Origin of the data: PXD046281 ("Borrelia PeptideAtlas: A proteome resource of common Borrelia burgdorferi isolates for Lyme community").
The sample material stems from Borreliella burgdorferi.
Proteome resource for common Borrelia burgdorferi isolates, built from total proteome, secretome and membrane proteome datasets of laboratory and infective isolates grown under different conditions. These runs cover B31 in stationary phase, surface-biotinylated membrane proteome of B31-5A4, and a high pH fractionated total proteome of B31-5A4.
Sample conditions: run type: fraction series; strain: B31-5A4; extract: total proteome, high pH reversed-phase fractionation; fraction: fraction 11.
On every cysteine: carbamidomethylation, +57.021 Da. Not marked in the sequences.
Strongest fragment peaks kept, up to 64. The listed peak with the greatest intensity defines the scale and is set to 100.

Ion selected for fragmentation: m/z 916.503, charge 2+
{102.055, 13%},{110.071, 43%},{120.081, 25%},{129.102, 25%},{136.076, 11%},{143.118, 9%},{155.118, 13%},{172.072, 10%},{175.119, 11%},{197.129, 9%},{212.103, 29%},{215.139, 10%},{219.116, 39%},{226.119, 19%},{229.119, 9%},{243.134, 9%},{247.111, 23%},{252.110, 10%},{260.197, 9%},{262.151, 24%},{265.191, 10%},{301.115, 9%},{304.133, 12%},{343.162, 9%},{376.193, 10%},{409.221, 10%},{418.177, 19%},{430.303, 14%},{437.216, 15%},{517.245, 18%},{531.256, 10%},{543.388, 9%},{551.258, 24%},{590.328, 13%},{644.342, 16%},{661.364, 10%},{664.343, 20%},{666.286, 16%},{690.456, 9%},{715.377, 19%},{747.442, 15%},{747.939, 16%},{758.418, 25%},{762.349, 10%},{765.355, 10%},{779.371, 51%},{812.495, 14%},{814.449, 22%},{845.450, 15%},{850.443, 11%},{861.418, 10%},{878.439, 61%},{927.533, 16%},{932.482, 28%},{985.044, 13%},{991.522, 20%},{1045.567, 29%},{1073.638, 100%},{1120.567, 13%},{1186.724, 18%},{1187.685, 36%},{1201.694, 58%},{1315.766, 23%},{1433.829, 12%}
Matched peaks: E immonium at 102.06; F immonium at 120.08; y1-H2O at 129.10; a2 at 219.12; b2 at 247.11; y2 at 260.20; b3 at 304.13; NVE internal at 343.16; b4 at 418.18; y4 at 430.30; b5 at 517.25; PQSAF internal at 531.26; y5 at 543.39; PQSAFL internal at 644.34; y6 at 690.46; y10 at 1073.64; y11 at 1186.72; y12 at 1315.77
Candidates: {"M[Oxidation]VGNVEIPQSAFLAVLK": "almost certain, 99%"}
Mods: oxidation on M1
Chemical formula: C83H138N20O24S
Calculated monoisotopic mass: 1830.9914 Da
Measured neutral mass: 1830.991 Da
Order not shown by the fragments: M1-V2, P8-A11, A14-V15, L16-K17